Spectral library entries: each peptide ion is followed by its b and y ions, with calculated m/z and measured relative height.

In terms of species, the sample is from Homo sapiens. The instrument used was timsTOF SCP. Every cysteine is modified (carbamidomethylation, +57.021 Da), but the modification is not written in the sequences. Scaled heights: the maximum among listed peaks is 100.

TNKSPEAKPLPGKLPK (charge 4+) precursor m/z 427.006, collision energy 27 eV
244.166 [14] = y2
320.213 [19] = y6 2+
344.193 [15] = b3
357.250 [19] = y3
425.281 [13] = y8 2+
428.730 [26] = b8 2+
431.225 [30] = b4
477.256 [8] = b9 2+
485.345 [37] = y4
489.329 [18] = y9 2+
524.847 [19] = y10 2+
528.278 [8] = b5
542.366 [32] = y5
582.325 [12] = b11 2+
589.369 [13] = y11 2+
637.895 [16] = y12 2+
639.419 [100] = y6
657.320 [18] = b6
681.411 [18] = y13 2+
728.357 [11] = b7
752.503 [20] = y7
849.556 [42] = y8
856.452 [15] = b8
953.505 [9] = b9
977.651 [8] = y9
1048.688 [17] = y10
1177.730 [16] = y11

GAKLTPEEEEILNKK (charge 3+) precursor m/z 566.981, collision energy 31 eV
257.161 [27] = b3
275.208 [34] = y2
284.676 [42] = b6 2+
308.213 [77] = y5 2+
370.245 [45] = b4
372.734 [64] = y6 2+
389.251 [42] = y3
413.719 [63] = b8 2+
437.256 [35] = y7 2+
471.293 [56] = b5
478.240 [42] = b9 2+
501.777 [14] = y8 2+
502.335 [100] = y4
542.761 [29] = b10 2+
568.345 [66] = b6
614.825 [63] = y10 2+
615.419 [97] = y5
665.348 [48] = y11 2+
697.388 [56] = b7
721.891 [51] = y12 2+
744.461 [24] = y6
785.938 [64] = y13 2+
826.430 [36] = b8
873.504 [95] = y7
955.473 [41] = b9
1002.547 [90] = y8
1084.516 [43] = b10
1131.589 [4] = y9
1228.642 [8] = y10

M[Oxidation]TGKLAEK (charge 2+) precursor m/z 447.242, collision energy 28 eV
276.155 [34] = y2
347.193 [68] = y3
434.207 [32] = b4
460.277 [100] = y4
547.291 [19] = b5
618.328 [17] = b6
746.441 [14] = y7
747.371 [14] = b7

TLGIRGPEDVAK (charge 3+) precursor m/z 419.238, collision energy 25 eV
317.218 [20] = y3
358.185 [13] = y7 2+
432.245 [17] = y4
436.235 [16] = y8 2+
521.288 [100] = y10 2+
561.288 [16] = y5
577.830 [39] = y11 2+
715.362 [10] = y7
871.463 [10] = y8
939.489 [9] = b9

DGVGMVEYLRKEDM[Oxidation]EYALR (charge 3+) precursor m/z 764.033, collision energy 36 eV
272.124 [94] = b3
329.146 [83] = b4
460.186 [94] = b5
559.254 [81] = b6
798.381 [53] = y6
801.901 [100] = y12 2+
851.360 [44] = b8
866.422 [88] = y13 2+
913.408 [39] = y7
915.956 [32] = y14 2+
1009.987 [76] = y16 2+
1059.522 [54] = y17 2+

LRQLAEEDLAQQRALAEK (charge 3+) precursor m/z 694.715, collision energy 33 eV
276.155 [40] = y2
347.193 [41] = y3
398.251 [59] = b3
511.335 [40] = b4
534.788 [59] = b9 2+
564.330 [100] = y10 2+
570.306 [36] = b10 2+
582.372 [28] = b5
621.844 [56] = y11 2+
686.365 [85] = y12 2+
687.415 [45] = y6
750.886 [58] = y13 2+
786.405 [44] = y14 2+
840.457 [32] = b7
868.476 [31] = b15 2+
903.995 [67] = b16 2+
943.532 [33] = y8
955.484 [52] = b8
968.516 [56] = b17 2+
1014.569 [54] = y9

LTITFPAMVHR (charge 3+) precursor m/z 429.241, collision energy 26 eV
312.178 [41] = y2
355.692 [99] = y6 2+
411.246 [91] = y3
429.226 [89] = y7 2+
542.287 [95] = y4
613.324 [100] = y5
710.377 [88] = y6
857.445 [73] = y7
958.493 [74] = y8

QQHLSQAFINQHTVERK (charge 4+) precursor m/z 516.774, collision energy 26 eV
361.683 [9] = b6 2+
394.183 [36] = b3
397.201 [82] = b7 2+
432.257 [48] = y3
506.270 [53] = y8 2+
507.267 [45] = b4
527.277 [84] = b9 2+
531.325 [11] = y4
562.812 [43] = y9 2+
594.299 [65] = b5
632.373 [61] = y5
636.346 [100] = y10 2+
671.865 [93] = y11 2+
722.358 [27] = b6
735.894 [21] = y12 2+
769.432 [28] = y6
793.395 [66] = b7
897.490 [40] = y7
904.482 [46] = y15 2+
940.464 [26] = b8
1011.533 [34] = y8

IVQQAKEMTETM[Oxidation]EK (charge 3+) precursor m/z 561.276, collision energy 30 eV
276.155 [57] = y2
423.191 [42] = y3
469.277 [24] = b4
515.273 [48] = b9 2+
524.238 [76] = y4
579.795 [47] = b10 2+
607.276 [53] = y10 2+
630.319 [54] = b11 2+
653.281 [42] = y5
703.836 [100] = b12 2+
754.329 [12] = y6
768.358 [87] = b13 2+
784.868 [84] = y13 2+
1259.630 [14] = b11

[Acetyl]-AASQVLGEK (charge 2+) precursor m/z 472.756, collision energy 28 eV
272.124 [40] = b3
333.177 [96] = y3
400.183 [94] = b4
446.261 [63] = y4
499.251 [55] = b5
545.329 [100] = y5
673.388 [57] = y6
760.420 [31] = y7
831.457 [44] = y8